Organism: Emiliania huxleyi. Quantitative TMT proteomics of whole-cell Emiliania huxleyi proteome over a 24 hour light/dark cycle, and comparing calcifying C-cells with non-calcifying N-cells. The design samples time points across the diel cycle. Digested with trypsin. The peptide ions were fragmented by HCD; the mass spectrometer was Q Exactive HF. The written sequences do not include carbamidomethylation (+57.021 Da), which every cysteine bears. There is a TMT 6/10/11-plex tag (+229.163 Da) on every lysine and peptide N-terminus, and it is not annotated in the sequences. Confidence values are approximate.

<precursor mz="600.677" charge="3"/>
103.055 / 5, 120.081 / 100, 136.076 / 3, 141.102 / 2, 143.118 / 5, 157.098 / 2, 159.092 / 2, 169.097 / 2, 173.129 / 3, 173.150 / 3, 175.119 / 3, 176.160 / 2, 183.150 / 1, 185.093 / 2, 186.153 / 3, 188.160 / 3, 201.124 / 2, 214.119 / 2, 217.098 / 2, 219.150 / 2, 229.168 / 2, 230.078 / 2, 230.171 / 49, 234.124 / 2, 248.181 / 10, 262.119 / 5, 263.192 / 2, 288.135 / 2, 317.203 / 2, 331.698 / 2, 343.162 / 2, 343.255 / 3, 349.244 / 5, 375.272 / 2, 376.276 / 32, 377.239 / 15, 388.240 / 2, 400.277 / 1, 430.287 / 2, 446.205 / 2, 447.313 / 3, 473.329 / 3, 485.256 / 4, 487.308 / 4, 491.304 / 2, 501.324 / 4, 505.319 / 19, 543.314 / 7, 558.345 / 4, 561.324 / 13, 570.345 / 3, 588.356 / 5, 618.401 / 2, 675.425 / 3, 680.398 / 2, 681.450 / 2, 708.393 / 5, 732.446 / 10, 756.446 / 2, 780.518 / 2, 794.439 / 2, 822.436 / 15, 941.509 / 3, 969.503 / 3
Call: FPSFNFVGGLEK
Probability correct: 99%
Modified residues: only the fixed ones; Elemental formula: C81[13C]8H132N16[15N]2O21; Backbone bonds with an ion: 10 of 11; Protein: Thioredoxin domain-containing protein (EMIHUDRAFT_212355, R1DST2); Position in protein: 188-199; Protein's organism: Emiliania huxleyi
Peak identities:
imm. F 120.08
internal VG 157.10
internal PS 185.09
internal VGG 214.12
tag ion 230.17
internal FN-CO 234.12
internal FN 262.12
a1 349.24
y1 376.28
b1 377.24
internal PSFN 446.21
y2-H2O 487.31
y2 505.32
b3-H2O 543.31
b3 561.32
y3 618.40
y4 675.43
a4 680.40
b4 708.39
y5 732.45
a5 794.44
b5 822.44
a6 941.51
b6 969.50